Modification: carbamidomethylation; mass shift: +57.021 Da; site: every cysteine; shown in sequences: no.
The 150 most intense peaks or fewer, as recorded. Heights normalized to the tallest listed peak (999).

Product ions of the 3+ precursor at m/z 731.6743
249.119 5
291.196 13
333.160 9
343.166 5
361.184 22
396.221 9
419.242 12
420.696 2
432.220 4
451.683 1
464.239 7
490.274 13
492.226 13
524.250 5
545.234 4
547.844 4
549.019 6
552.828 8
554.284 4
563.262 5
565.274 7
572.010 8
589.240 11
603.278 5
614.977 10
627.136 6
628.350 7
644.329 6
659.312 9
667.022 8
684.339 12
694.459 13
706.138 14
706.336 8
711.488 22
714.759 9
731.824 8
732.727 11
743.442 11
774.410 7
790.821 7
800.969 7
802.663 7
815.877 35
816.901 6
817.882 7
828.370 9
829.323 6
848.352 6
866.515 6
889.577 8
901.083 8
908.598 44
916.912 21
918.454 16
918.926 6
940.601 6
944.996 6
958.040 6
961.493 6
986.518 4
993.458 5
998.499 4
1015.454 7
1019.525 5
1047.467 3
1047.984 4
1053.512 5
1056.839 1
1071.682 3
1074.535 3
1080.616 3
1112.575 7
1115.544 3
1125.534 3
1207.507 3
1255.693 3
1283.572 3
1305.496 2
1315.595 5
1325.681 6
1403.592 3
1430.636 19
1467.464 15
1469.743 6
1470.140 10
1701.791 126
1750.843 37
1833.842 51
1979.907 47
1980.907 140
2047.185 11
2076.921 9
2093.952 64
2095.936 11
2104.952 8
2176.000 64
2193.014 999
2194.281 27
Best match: VNFMASLDHSMWFHAPFR [0.90]
Mods: none; Molecular formula: C102H141N27O24S2; Monoisotopic mass: 2192.0084 Da; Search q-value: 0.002; Source protein: Acyl-coenzyme A thioesterase 8 (Acot8, P58137); Protein positions: 250-267
Ion assignments: b3 361.184, y3 419.242, y4 490.274, b4 492.226, b5 563.262, y6 774.410, y13^2+ 815.877, y15^2+ 916.912, b9 1015.454, y17^2+ 1047.467, y10 1315.595, y11 1430.636, y14 1701.791, y16 1979.907, y17-NH3 2076.921, y17 2093.952, precursor 2193.014

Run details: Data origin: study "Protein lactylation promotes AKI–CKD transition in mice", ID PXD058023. Species sampled: Mus musculus. Conditions of this sample: material: kidney. Enzymatic digestion was performed using trypsin. The data come from timsTOF Pro. Where isotope peaks gave a fragment's charge, it was converted to its singly charged m/z.